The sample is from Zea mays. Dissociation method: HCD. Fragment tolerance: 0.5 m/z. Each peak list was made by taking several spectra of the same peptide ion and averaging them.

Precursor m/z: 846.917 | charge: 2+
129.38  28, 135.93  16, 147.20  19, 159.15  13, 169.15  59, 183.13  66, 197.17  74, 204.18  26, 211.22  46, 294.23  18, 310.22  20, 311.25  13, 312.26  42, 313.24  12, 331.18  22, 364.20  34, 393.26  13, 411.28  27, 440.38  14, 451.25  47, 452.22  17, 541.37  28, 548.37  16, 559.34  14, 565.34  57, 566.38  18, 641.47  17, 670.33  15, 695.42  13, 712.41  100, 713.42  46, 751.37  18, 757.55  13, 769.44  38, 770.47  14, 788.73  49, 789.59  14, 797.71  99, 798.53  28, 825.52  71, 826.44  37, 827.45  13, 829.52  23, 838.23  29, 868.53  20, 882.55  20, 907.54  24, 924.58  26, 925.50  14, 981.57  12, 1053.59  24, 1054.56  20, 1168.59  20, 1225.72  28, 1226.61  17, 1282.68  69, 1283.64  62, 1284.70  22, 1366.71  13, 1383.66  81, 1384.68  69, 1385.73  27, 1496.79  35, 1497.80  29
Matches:
1) VPLTGGDEVIFNSC(+57.02)GK: very high
Matched intensity: 72%
Bond coverage: 14 of 15
Order not fixed by the main ion series: none
Peaks accounted for: y1 147.20 | a2 169.15 | b2 197.17 | y2 204.18 | b3 310.22 | y3 364.20 | b4-H2O 393.26 | b4 411.28 | a5 440.38 | y4 451.25 | y4 M+1 452.22 | y5-NH3 548.37 | y5 565.34 | y5 M+1 566.38 | y6-NH3 695.42 | y6 712.41 | y6 M+1 713.42 | b8-H2O 751.37 | b8 769.44 | b8 M+1 770.47 | y15 2+ 797.71 | y7 825.52 | y7 M+1 826.44 | prec-H2O 2+ 838.23 | b9 868.53 | y8-NH3 907.54 | y8 924.58 | y8 M+1 925.50 | b10 981.57 | y9 1053.59 | y9 M+1 1054.56 | y10 1168.59 | y11 or b12-NH3 1225.72 | y12 1282.68 | y12 M+1 1283.64 | y13-NH3 1366.71 | y13 1383.66 | y13 M+1 1384.68 | y14 1496.79 | y14 M+1 1497.80